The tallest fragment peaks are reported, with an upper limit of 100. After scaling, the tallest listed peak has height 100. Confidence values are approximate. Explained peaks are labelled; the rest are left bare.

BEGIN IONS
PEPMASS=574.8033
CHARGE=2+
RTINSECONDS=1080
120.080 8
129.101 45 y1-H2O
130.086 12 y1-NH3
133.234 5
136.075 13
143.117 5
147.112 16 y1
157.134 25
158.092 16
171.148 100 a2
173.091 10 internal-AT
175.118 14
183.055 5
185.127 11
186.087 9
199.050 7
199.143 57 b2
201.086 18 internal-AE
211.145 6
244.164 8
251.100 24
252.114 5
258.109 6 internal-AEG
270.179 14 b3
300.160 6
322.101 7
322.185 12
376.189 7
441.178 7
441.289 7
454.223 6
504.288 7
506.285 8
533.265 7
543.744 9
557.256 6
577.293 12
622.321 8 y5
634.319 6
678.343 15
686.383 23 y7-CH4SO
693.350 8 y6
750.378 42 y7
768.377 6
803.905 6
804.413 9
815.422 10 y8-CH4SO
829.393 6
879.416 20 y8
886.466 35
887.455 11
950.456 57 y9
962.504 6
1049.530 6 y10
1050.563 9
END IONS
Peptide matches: {"VVAEGATNM[Oxidation]LK": "99%"}
Modified residues: oxidation on M9
Elemental formula: C48H85N13O17S
Theoretical neutral mass: 1147.5907 Da
Precursor error: +1.2 ppm
Share of listed intensity explained: 55%
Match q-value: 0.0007
Source protein: Uncharacterized protein ZK1098.2 (ZK1098.2, P34601)
Residues: 272-282
Protein's organism: Caenorhabditis elegans
Order taken from the database: T7-L10

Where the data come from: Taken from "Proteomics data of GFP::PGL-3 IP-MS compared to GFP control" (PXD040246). Sample from Caenorhabditis elegans. Recorded for this sample: material: embryos; treatment: heat stress (26 °C); extract: GFP-Trap immunoprecipitation. The digest was prepared with trypsin. Spectra from Orbitrap Exploris 480, fragmentation method HCD.